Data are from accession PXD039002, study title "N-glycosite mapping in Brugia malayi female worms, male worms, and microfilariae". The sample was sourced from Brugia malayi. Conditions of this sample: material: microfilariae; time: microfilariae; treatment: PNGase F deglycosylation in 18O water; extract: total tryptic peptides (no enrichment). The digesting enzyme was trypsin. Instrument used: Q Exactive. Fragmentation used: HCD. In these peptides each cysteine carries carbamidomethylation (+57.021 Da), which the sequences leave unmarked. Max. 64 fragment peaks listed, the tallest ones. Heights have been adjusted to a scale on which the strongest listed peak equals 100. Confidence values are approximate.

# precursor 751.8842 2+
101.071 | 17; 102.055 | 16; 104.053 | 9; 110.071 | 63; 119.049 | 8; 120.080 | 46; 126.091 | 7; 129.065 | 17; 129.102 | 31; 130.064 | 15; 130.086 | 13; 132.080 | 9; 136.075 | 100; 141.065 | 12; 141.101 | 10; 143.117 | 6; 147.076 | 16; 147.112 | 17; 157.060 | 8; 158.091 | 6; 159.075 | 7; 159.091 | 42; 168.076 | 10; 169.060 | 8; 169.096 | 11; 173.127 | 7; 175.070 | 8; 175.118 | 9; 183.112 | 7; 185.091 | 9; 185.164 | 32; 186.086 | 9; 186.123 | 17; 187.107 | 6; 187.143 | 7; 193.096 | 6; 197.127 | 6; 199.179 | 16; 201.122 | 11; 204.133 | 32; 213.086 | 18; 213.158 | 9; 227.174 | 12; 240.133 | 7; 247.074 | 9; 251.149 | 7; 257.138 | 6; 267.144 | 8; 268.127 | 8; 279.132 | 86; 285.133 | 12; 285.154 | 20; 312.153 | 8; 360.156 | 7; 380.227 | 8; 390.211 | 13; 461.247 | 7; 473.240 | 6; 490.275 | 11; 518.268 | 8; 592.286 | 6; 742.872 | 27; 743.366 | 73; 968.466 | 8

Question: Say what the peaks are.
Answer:
| m/z | ion |
|---|---|
| 147.112 | y(1) |
| 204.133 | y(2) |
| 390.211 | y(3) |
| 461.247 | y(4) |
| 592.286 | y(5) |
| 968.466 | y(8) |
| 186.086 | b(2) |
| 285.154 | b(3) |
| 129.102 | y(1)-H2O |
| 130.086 | y(1)-NH3 |
| 186.123 | y(2)-H2O |
| 187.107 | y(2)-NH3 |
| 168.076 | b(2)-H2O |
| 169.060 | b(2)-NH3 |
| 267.144 | b(3)-H2O |
| 268.127 | b(3)-NH3 |
| 380.227 | b(4)-H2O |
| 518.268 | b(5)-NH3 |
| 101.071 | a(1) |
| 158.091 | a(2) |
| 742.872 | precursor-H2O 2+ |
| 743.366 | precursor-NH3 2+ |
| 185.164 | internal VL-CO |
| 213.158 | internal VL |
| 251.149 | internal LH |
| 257.138 | internal HF-CO |
| 285.133 | internal HF |
| 104.053 | immonium M |
| 110.071 | immonium H |
| 120.080 | immonium F |
| 159.091 | immonium W |

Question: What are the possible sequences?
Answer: QGVLHFTQMAWGK
Assignment confidence: almost certain

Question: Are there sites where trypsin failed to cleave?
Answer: No missed sites.

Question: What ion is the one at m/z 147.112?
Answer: At m/z 147.112: y(1), corresponding to the last residue (K), charge 1+.

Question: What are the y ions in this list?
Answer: y1, y2, y3, y4, y5 and y8.

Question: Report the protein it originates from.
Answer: Bm4233, isoform a (bma-scl-11.3, A0A0J9Y762), residues 147 to 159; number of other genes with the same peptide: 1.